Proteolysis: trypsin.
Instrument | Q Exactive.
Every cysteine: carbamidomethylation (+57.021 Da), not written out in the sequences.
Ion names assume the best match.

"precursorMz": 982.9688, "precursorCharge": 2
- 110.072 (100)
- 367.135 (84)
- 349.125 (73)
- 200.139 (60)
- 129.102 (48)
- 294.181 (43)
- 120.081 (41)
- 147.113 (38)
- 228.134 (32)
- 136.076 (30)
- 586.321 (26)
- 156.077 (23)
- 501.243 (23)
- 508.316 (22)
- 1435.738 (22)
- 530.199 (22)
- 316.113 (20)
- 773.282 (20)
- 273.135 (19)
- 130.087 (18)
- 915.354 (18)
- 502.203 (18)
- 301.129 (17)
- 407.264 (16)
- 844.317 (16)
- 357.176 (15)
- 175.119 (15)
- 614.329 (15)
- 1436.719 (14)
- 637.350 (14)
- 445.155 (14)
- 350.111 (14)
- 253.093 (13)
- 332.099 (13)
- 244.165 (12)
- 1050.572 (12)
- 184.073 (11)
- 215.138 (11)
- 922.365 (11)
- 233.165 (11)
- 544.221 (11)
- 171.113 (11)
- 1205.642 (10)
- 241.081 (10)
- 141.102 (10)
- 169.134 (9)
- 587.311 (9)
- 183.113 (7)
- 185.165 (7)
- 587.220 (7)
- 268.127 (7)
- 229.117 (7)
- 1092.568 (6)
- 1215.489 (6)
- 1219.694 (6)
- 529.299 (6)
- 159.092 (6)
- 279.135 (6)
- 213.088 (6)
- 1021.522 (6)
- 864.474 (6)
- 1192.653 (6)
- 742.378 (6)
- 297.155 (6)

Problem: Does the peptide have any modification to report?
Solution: Negative.

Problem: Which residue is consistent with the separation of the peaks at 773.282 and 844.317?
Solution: The gap comes to 71.035. The residue that fits is alanine (A), residue mass 71.037.

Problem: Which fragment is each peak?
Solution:
  147.113 y1
  294.181 y2
  407.264 y3
  508.316 y4
  637.350 y5
  864.474 y7
  1050.572 y9
  1192.653 y11
  1435.738 y14
  367.135 b3
  530.199 b4
  587.220 b5
  773.282 b7
  844.317 b8
  915.354 b9
  1215.489 b12
  129.102 y1-H2O
  130.087 y1-NH3
  349.125 b3-H2O
  350.111 b3-NH3
  502.203 a4
  200.139 NL-CO internal
  215.138 TL internal
  228.134 NL internal
  253.093 DH internal
  273.135 HY-CO internal
  301.129 HY internal
  357.176 NLE internal
  110.072 H immonium
  120.081 F immonium
  136.076 Y immonium

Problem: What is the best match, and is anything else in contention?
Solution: NDHYGGEAASVNLETLFK
Confidence in the match: 99%
Close rivals: n/a

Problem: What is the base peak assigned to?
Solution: m/z 110.072, ion H immonium, the immonium ion of histidine.

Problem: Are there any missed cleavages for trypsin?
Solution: There are none.